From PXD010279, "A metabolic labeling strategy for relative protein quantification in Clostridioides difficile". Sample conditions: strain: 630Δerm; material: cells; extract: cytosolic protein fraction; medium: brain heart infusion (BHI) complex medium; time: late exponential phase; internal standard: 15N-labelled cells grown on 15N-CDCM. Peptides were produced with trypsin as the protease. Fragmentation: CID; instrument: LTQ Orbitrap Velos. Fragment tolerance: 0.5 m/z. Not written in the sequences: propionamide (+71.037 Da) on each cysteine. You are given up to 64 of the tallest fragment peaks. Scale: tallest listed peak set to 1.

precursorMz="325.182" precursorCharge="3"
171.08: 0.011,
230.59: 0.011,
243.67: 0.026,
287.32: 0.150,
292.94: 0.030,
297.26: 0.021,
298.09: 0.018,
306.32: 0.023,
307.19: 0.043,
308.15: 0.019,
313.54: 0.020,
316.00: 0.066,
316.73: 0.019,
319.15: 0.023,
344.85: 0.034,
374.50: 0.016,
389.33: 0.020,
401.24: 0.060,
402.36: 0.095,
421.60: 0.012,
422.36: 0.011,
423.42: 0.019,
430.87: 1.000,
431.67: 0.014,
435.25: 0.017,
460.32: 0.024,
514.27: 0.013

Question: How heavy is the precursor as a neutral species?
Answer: With 1.00728 as the proton mass, (m/z − 1.00728) × 3 = 972.524 Da.

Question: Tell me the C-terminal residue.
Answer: It is lysine (K).

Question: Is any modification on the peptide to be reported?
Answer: No, there is none to report.

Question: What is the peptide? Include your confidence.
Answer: IGDDIANKK
Confidence: very strong

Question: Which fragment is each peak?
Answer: 389.33 (y3); 460.32 (y4); 287.32 (y5²⁺); 344.85 (y6²⁺); 402.36 (y7²⁺); 430.87 (y8²⁺); 401.24 (b4)

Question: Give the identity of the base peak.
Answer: At m/z 430.87 the ion is y8²⁺, which denotes the last 8 residues (GDDIANKK), charge 2+.

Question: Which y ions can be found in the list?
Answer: y3, y4, y5, y6, y7 and y8.

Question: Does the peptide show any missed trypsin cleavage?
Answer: Number missed: 1, directly after K8.